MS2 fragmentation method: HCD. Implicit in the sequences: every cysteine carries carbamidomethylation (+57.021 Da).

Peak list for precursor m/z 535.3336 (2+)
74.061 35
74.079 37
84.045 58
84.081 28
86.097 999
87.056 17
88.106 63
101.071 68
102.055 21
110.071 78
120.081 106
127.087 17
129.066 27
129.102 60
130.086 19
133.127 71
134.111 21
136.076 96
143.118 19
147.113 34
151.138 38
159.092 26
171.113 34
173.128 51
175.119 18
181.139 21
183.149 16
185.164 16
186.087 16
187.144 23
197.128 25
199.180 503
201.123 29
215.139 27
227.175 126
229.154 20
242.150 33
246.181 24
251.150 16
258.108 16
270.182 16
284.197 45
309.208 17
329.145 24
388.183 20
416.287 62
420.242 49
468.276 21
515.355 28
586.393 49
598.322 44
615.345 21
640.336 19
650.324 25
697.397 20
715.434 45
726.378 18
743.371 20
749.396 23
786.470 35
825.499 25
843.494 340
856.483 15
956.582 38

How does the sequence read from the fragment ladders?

Taking the precursor at m/z 535.3336 with its charge of 2+, we get a neutral mass of 1068.653 Da.

From a start of water plus a proton (19.018), the y ions read from the C-terminal end:
y1 147.113: +128.095 = K
y2 246.181: +99.068 = V
y4 416.287: +170.106 = a gap (could be A + V, or G + L/I, in either order)
y5 515.355: +99.068 = V
y6 586.393: +71.038 = A
y7 715.434: +129.041 = E
y8 786.470: +71.036 = A
y9 843.494: +57.024 = G
y10 956.582: +113.088 = L/I
MH+ minus the last y ion: 113.08 = L/I

Reading the b ions from the N-terminus, with a proton (1.007) as the start:
b2 227.175: +226.168 = maybe L/I + L/I
b3 284.197: +57.022 = G

Sequence with mass gaps: LLGAEAV{170.106}VK. Mass does not tell L from I, so L stands for either.

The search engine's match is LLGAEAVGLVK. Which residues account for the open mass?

GL accounts for the 170.106 gap (calc. 170.106).
Calculated mass 1068.654 Da; observed 1068.653 Da.

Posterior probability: 0.99
Peak labels: 84.045 -> Imm-E-H2O, 84.081 -> Imm-K-NH3, 86.097 -> Imm-L/I, 101.071 -> internal GA-CO, 102.055 -> Imm-E, 129.066 -> internal GA, 129.102 -> y1-H2O, 130.086 -> y1-NH3, 143.118 -> internal LG-CO, 147.113 -> y1, 171.113 -> internal LG, 199.180 -> a2, 227.175 -> b2, 229.154 -> y2-NH3, 242.150 -> internal LGA, 246.181 -> y2, 258.108 -> internal GAE, 270.182 -> internal VGL, 284.197 -> b3, 329.145 -> internal GAEA, 416.287 -> y4, 515.355 -> y5, 586.393 -> y6, 715.434 -> y7, 786.470 -> y8, 843.494 -> y9, 956.582 -> y10